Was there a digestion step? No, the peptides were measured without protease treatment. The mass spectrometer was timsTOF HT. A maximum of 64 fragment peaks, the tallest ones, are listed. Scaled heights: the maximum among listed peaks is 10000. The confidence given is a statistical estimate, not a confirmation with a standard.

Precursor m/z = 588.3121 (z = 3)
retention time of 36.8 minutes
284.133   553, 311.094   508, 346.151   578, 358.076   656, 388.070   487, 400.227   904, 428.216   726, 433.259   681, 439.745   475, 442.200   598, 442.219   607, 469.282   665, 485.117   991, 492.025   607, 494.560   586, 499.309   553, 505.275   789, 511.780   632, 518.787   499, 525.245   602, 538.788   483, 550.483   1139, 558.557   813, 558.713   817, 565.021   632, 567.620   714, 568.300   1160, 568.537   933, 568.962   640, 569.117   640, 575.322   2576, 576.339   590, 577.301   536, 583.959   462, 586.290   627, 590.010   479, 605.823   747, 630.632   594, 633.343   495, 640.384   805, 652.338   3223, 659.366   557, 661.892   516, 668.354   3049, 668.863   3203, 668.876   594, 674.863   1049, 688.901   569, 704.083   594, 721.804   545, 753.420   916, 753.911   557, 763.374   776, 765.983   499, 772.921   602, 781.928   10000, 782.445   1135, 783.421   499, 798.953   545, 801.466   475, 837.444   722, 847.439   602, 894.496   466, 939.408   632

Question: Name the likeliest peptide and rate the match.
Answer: AEGGLWLRVEPLSAGAH
Reliability: very high

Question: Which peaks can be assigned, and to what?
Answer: y3 (284.133), b5 (428.216), y5 (442.200), y10²⁺ (518.787), y11²⁺ (575.322), y7 (652.338), y12-H2O²⁺ (659.366), y12²⁺ (668.354), y14²⁺ (753.420), y8-H2O (763.374), y15-H2O²⁺ (772.921), y15²⁺ (781.928), y16-H2O²⁺ (837.444)